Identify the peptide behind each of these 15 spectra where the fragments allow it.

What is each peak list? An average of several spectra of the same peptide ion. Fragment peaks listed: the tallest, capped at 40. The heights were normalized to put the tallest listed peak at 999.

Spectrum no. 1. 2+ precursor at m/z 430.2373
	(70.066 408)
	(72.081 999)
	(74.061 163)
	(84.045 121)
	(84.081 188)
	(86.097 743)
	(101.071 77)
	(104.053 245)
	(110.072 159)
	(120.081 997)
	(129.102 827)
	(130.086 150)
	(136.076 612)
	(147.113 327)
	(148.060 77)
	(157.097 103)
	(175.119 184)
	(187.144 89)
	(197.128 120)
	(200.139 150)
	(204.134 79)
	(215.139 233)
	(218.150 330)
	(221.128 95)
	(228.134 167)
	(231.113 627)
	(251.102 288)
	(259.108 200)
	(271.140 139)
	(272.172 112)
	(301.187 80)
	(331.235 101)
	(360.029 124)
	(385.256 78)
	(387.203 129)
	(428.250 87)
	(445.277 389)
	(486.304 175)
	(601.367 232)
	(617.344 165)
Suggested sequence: E(pyro)FGVNLAK, 99%
Monoisotopic mass: 858.4600 Da
Matched intensity: 66%
Source protein: Dihydrolipoyllysine-residue acetyltransferase component of pyruvate dehydrogenase complex (aceF, P06959)
Location: 339-346
Annotation:
147.113 y1
218.150 y2
331.235 y3
445.277 y4
601.367 y6
301.187 y6^2
259.108 b2
129.102 y1-H2O
130.086 y1-NH3
200.139 y2-H2O
428.250 y4-NH3
84.045 a1
231.113 a2
157.097 internal GV
228.134 internal NL
271.140 internal GVN
72.081 immonium V
84.081 immonium K-NH3
86.097 immonium L/I
120.081 immonium F

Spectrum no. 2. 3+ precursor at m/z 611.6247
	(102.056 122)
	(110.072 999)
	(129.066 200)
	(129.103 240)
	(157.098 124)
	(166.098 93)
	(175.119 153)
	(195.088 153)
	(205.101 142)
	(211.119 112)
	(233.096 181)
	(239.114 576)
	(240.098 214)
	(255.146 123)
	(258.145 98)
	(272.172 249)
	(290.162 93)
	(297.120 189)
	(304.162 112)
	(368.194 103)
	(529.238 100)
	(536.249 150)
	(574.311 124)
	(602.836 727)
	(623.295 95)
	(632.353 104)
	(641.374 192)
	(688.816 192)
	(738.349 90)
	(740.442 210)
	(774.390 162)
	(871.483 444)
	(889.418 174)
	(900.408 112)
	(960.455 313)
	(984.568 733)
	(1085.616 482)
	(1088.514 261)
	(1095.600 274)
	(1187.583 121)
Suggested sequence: EQGVTMVQADAEHVYR, 90%
Monoisotopic mass: 1831.8523 Da
Matched intensity: 34%
Annotation:
175.119 y1
574.311 y4
774.390 y6
889.418 y7
960.455 y8
1088.514 y9
1187.583 y10
536.249 y9-NH3^2
240.098 b2-H2O
297.120 b3-H2O
102.056 a1
258.145 internal GVT
529.238 internal EHVY
110.072 immonium H

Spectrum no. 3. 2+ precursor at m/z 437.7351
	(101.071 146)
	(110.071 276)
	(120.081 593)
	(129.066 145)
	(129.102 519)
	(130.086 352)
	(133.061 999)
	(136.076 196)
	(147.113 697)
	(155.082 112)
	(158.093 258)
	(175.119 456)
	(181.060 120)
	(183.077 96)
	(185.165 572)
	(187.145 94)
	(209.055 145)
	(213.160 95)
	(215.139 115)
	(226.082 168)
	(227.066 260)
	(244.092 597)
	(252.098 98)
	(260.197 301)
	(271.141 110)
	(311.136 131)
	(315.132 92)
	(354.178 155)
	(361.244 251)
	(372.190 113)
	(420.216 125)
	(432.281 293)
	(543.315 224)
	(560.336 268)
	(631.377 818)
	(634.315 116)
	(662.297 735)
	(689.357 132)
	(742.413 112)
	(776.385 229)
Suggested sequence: DQAQATLK, 99%
Monoisotopic mass: 873.4556 Da
Matched intensity: 47%
Source protein: UPF0194 membrane protein YbhG (ybhG, P75777)
Location: 156-163
Annotation:
147.113 y1
260.197 y2
361.244 y3
432.281 y4
560.336 y5
631.377 y6
244.092 b2
315.132 b3
129.102 y1-H2O
130.086 y1-NH3
543.315 y5-NH3
742.413 y7-NH3
226.082 b2-H2O
227.066 b2-NH3
271.141 internal AQA
372.190 internal AQAT
101.071 immonium Q

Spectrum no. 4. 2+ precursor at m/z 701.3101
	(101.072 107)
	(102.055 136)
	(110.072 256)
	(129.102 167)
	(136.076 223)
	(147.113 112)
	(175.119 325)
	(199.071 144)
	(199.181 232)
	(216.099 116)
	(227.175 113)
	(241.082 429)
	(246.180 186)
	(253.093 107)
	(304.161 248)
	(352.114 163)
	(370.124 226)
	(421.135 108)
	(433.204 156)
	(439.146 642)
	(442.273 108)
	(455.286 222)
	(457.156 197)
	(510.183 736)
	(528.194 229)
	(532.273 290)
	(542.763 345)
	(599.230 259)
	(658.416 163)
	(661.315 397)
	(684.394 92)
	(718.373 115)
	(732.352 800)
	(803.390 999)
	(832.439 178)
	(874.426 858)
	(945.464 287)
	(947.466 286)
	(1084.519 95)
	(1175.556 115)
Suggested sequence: E(pyro)EESAAAAEVEER, 99%
Monoisotopic mass: 1400.6056 Da
Matched intensity: 67%
Source protein: DNA-binding protein H-NS (hns, P0ACF8)
Location: 42-54
Annotation:
175.119 y1
304.161 y2
433.204 y3
532.273 y4
661.315 y5
732.352 y6
803.390 y7
874.426 y8
945.464 y9
241.082 b2
370.124 b3
457.156 b4
528.194 b5
599.230 b6
352.114 b3-H2O
439.146 b4-H2O
510.183 b5-H2O
102.055 immonium E

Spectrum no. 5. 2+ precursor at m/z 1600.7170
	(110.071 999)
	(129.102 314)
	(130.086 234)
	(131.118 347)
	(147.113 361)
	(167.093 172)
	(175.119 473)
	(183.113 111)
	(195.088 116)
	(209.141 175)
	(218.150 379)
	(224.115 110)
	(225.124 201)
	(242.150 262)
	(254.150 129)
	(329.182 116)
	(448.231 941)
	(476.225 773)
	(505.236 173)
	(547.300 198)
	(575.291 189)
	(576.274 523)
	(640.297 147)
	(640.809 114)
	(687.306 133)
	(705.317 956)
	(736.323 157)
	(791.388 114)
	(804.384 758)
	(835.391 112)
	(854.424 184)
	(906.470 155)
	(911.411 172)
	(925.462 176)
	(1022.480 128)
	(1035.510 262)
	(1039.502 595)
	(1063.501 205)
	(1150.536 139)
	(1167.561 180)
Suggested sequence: EAGVPVFGVCYGMQTM(ox)AM(ox)QLGGHVEASNER, 30%; or EAGVPVFGVCYGM(ox)QTMAM(ox)QLGGHVEASNER, 20%; or EAGVPVFGVCYGM(ox)QTM(ox)AMQLGGHVEASNER, 10%; or none of these, 40%
Too few site-determining ions to place the modification firmly.
Annotation, assuming the first:
175.119 y1
505.236 y4
576.274 y5
705.317 y6
804.384 y7
687.306 y6-H2O
254.150 internal GVP
110.071 immonium H

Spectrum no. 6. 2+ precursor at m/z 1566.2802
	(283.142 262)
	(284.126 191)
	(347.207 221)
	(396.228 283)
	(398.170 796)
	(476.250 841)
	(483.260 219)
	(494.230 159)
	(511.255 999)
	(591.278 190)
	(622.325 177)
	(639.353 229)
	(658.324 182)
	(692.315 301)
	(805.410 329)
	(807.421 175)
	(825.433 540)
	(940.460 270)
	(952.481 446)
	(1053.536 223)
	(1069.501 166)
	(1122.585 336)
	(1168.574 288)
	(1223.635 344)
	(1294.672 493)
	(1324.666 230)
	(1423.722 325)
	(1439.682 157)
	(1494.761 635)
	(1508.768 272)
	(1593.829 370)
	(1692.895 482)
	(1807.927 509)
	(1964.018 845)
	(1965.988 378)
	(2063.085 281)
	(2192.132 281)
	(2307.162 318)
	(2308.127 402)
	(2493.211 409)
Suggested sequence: DPANLKWDEVGVDVVAEATGLFLTDETAR, 99%
Monoisotopic mass: 3130.5459 Da
Matched intensity: 90%
Source protein: Glyceraldehyde-3-phosphate dehydrogenase A (gapA, P0A9B2)
Location: 79-107
Annotation:
347.207 y3
476.250 y4
591.278 y5
805.410 y7
952.481 y8
1122.585 y10
1223.635 y11
1294.672 y12
1423.722 y13
1494.761 y14
1593.829 y15
1692.895 y16
1807.927 y17
1964.018 y19
2063.085 y20
2192.132 y21
2307.162 y22
2493.211 y23
1508.768 y28^2
284.126 b3
398.170 b4
511.255 b5
639.353 b6
825.433 b7
940.460 b8
1069.501 b9
1168.574 b10
1324.666 b12
1439.682 b13
494.230 b5-NH3
622.325 b6-NH3
807.421 b7-H2O
483.260 a5
283.142 internal PAN
396.228 internal PANL

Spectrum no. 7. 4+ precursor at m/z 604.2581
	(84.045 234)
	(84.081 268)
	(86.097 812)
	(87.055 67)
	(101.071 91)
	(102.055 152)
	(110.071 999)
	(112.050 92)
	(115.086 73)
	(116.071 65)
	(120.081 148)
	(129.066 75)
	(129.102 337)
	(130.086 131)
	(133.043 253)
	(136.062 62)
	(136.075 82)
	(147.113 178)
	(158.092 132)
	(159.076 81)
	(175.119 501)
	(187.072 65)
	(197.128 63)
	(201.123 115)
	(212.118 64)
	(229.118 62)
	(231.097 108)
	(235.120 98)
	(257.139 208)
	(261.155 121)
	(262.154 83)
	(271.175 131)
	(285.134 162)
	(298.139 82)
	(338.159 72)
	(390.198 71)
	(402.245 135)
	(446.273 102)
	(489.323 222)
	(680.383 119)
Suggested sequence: EELC(cam)TQC(cam)N(deam)HC(cam)VAAC(cam)PHSAIR, 60%; or none of these, 40%
Annotation:
175.119 y1
446.273 y4
680.383 y6
158.092 y1-NH3
271.175 y2-NH3
102.055 a1
231.097 a2
159.076 internal SA
235.120 internal PH
84.045 immonium E-H2O
86.097 immonium L/I
101.071 immonium Q
110.071 immonium H
133.043 immonium C(cam)

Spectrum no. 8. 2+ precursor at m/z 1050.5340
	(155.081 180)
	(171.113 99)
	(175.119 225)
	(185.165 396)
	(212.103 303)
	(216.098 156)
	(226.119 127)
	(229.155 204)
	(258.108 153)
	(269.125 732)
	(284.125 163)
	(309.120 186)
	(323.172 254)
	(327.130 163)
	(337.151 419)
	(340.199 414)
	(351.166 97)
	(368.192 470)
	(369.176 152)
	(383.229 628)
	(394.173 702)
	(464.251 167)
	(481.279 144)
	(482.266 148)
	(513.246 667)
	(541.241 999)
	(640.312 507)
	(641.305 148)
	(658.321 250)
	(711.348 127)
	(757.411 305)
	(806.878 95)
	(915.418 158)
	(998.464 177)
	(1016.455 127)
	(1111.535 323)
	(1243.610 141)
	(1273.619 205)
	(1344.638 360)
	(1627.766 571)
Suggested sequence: EPQGFVADATINTPNGVLVAS, 90%
Monoisotopic mass: 2099.0535 Da
Matched intensity: 50%
Source protein: Ribosome-associated inhibitor A (raiA, P0AD49)
Location: 44-64
Annotation:
658.321 b6
915.418 b9
1016.455 b10
1243.610 b12
1344.638 b13
337.151 b3-H2O
394.173 b4-H2O
541.241 b5-H2O
640.312 b6-H2O
641.305 b6-NH3
711.348 b7-H2O
998.464 b10-H2O
1111.535 b11-H2O
258.108 internal ADA
269.125 internal PNG
368.192 internal PNGV
481.279 internal PNGVL

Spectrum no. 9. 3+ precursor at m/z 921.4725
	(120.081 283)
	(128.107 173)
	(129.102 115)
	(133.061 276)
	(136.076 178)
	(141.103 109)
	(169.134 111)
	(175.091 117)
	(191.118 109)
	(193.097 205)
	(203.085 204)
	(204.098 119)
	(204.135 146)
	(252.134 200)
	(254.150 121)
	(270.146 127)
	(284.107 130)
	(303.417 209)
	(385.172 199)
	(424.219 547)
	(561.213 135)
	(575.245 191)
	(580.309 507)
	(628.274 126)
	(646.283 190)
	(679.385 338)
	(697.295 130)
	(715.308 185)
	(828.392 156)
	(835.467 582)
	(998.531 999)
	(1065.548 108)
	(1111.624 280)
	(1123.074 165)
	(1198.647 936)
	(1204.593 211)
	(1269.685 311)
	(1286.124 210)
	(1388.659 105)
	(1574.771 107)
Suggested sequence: EMIQALADARYDDNIGVIILTGAGDK, 60%; or none of these, 40%
Annotation:
129.102 y1-H2O
136.076 immonium Y

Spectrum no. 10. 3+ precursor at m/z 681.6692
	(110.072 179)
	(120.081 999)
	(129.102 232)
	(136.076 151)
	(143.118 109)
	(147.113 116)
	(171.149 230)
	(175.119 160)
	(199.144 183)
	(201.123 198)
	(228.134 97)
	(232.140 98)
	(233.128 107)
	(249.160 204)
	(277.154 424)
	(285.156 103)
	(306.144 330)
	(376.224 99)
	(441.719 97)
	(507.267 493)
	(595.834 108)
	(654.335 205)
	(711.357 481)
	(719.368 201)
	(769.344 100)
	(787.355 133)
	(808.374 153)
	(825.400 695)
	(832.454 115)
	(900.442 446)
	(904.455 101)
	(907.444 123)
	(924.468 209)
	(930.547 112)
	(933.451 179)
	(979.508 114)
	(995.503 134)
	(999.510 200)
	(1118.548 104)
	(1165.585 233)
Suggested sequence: EKN(deam)NVESVFAVNGFGFAGR, 45%; or EKNN(deam)VESVFAVNGFGFAGR, 45%
Too few site-determining ions to place the modification firmly.
Source protein: Multidrug efflux pump subunit AcrB (acrB, P31224)
Location: 602-620
Annotation, assuming the first:
175.119 y1
232.140 y2
507.267 y5
654.335 y6
711.357 y7
825.400 y8
924.468 y9
995.503 y10
808.374 y8-NH3
907.444 y9-NH3
285.156 internal AVN
120.081 immonium F

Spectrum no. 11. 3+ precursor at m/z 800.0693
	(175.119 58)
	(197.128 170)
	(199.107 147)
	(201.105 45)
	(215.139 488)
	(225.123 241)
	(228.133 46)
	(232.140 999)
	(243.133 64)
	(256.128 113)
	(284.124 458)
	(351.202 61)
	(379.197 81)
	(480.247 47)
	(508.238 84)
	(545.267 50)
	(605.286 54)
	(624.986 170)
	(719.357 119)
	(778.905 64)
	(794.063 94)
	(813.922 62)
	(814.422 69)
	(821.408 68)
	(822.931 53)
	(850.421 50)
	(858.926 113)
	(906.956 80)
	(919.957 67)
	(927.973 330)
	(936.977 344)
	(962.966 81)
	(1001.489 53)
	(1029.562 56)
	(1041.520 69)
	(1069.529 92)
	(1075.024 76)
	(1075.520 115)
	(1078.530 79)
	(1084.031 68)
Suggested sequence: ELGPEPMAAAYVQPSRRPTDGR, 90%
Monoisotopic mass: 2397.1859 Da
Matched intensity: 79%
Source protein: Glycine--tRNA ligase alpha subunit (glyQ, P00960)
Location: 48-69
Annotation:
175.119 y1
232.140 y2
545.267 y5
822.931 y15^2
936.977 y17^2
1001.489 y18^2
1078.530 y20^2
719.357 y20^3
243.133 b2
1084.031 b20^2
778.905 y14-NH3^2
813.922 y15-H2O^2
814.422 y15-NH3^2
927.973 y17-H2O^2
1069.529 y20-H2O^2
225.123 b2-H2O
379.197 b4-H2O
508.238 b5-H2O
605.286 b6-H2O
1075.024 b20-H2O^2
1075.520 b20-NH3^2
215.139 a2
794.063 precursor-H2O^3
199.107 internal PT
228.133 internal VQ
284.124 internal GPE

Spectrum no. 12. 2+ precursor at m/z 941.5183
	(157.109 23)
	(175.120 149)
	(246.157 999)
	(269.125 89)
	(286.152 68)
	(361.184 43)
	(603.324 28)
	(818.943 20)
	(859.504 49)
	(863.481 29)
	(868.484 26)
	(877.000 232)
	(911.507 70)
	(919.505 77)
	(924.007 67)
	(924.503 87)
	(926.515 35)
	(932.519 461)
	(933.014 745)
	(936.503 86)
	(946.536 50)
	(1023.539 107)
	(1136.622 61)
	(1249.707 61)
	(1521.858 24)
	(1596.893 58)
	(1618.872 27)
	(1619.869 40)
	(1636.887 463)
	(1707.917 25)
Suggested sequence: ERFTVLISPHVNKDAR, 99%
Monoisotopic mass: 1881.0221 Da
Matched intensity: 92%
Source protein: Small ribosomal subunit protein uS10 (rpsJ, P0A7R5)
Location: 47-62
Annotation:
175.120 y1
246.157 y2
361.184 y3
603.324 y5
936.503 y8
1023.539 y9
1136.622 y10
1249.707 y11
1596.893 y14
877.000 y15^2
286.152 b2
859.504 b7
946.536 b8
1521.858 b13
1636.887 b14
818.943 b14^2
1707.917 b15
157.109 y1-H2O
868.484 y15-NH3^2
269.125 b2-NH3
1618.872 b14-H2O
1619.869 b14-NH3
932.519 precursor-H2O^2
933.014 precursor-NH3^2

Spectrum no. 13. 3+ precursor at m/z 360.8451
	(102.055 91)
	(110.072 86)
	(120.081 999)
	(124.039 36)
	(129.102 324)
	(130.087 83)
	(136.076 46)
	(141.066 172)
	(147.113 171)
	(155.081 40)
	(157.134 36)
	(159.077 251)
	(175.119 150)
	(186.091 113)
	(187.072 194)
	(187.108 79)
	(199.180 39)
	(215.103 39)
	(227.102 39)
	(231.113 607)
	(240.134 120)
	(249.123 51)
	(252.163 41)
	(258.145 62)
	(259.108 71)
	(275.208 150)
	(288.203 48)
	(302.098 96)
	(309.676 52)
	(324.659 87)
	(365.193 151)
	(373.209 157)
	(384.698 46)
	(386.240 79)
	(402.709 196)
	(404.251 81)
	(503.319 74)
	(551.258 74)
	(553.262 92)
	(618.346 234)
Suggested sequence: EFGEDVEKK, 99%
Monoisotopic mass: 1079.5135 Da
Matched intensity: 66%
Source protein: Ubiquinone biosynthesis accessory factor UbiK (ubiK, Q46868)
Location: 24-32
Annotation:
147.113 y1
275.208 y2
404.251 y3
503.319 y4
252.163 y4^2
618.346 y5
309.676 y5^2
402.709 y7^2
129.102 y1-H2O
130.087 y1-NH3
386.240 y3-H2O
365.193 y6-H2O^2
259.108 b2-H2O
102.055 a1
249.123 a2
159.077 internal GE-CO
187.072 internal GE
187.108 internal DV-CO
215.103 internal DV
240.134 internal EK-H2O
258.145 internal EK
302.098 internal GED
120.081 immonium F

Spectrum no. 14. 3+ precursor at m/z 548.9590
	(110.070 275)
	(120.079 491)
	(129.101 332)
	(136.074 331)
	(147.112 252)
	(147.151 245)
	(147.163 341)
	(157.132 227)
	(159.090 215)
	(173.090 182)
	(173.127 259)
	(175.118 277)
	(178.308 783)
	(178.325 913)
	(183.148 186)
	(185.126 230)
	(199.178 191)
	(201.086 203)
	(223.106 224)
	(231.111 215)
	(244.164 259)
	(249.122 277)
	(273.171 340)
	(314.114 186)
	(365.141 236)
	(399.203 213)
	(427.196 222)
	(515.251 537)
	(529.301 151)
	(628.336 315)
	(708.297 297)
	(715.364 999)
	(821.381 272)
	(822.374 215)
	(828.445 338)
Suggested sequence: EAMIITSALSIQDPR, 90%
Monoisotopic mass: 1643.8553 Da
Matched intensity: 31%
Source protein: ATP-dependent RNA helicase HrpA (hrpA, P43329)
Location: 517-531
Annotation:
175.118 y1
515.251 y4
628.336 y5
715.364 y6
828.445 y7
201.086 b2
249.122 y4-H2O^2
314.114 b3-H2O
427.196 b4-H2O
173.090 a2

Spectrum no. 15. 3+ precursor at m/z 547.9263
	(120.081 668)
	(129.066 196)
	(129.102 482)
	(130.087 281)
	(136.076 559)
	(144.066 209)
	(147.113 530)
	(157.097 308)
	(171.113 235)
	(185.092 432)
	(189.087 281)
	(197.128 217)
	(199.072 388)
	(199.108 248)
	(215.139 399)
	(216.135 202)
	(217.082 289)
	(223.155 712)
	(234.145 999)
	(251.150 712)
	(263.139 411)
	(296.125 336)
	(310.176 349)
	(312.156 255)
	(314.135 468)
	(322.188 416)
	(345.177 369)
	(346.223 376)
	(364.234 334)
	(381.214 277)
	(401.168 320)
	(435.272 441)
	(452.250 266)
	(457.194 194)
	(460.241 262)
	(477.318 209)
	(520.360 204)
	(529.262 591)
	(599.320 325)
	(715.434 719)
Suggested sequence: DTLPTEEEQFAAYK, 90%
Monoisotopic mass: 1640.7570 Da
Matched intensity: 33%
Annotation:
147.113 y1
310.176 y2
381.214 y3
452.250 y4
599.320 y5
217.082 b2
129.102 y1-H2O
130.087 y1-NH3
199.072 b2-H2O
312.156 b3-H2O
189.087 a2
457.194 internal PTEE
120.081 immonium F
136.076 immonium Y

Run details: The sample is from Escherichia coli. MS2 fragmentation method: HCD.